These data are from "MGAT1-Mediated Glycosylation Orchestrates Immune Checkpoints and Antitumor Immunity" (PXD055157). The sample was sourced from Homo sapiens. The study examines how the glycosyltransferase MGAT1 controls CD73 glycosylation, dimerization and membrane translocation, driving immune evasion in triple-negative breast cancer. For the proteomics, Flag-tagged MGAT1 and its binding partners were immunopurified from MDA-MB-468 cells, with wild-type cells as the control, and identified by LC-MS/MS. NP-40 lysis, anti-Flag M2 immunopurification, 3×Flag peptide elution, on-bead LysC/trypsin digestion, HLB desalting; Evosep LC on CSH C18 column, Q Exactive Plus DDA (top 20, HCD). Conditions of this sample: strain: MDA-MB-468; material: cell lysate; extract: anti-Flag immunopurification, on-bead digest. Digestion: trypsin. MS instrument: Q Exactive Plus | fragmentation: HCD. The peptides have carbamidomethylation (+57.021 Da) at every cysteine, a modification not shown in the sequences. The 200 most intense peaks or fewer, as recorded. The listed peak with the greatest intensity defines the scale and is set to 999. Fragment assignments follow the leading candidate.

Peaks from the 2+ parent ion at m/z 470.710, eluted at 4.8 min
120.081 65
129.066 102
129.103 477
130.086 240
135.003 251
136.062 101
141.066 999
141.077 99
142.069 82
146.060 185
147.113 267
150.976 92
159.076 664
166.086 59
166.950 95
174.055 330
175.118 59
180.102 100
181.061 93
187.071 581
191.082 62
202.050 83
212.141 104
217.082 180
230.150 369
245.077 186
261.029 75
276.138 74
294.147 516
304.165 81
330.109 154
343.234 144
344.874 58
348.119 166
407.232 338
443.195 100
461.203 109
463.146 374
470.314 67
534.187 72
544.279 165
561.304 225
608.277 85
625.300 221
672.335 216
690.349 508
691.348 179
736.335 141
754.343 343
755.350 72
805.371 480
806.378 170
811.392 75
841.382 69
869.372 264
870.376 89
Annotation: 147.113: y1 +K | 294.147: y2 +M[Oxidation] | 407.232: y3 +L | 625.300: y4 +W[Dioxidation] | 754.343: y5 +E | 869.372: y6 +D | 187.071: b2 +AD | 534.187: b4 +EW[Dioxidation] | 129.103: y1-H2O | 130.086: y1-NH3 | 230.150: y2-CH4SO | 276.138: y2-H2O | 343.234: y3-CH4SO | 561.304: y4-CH4SO | 608.277: y4-NH3 | 690.349: y5-CH4SO | 736.335: y5-H2O | 805.371: y6-CH4SO | 159.076: a2 | 443.195: int(EW[Dioxidation]L-H2O) | 461.203: int(EW[Dioxidation]L) | 463.146: int(DEW[Dioxidation]) | 691.348: y5-CH4SO isotope | 755.350: y5 isotope | 806.378: y6-CH4SO isotope | 870.376: y6 isotope
Candidate: ADEW[Dioxidation]LM[Oxidation]K
Certainty: good
Elemental formula: C40H61N9O15S | Theoretical neutral mass: 939.4008 Da | Explained intensity: 61% | Cleavages seen: 6 of 6 | Order not fixed by the main ion series: none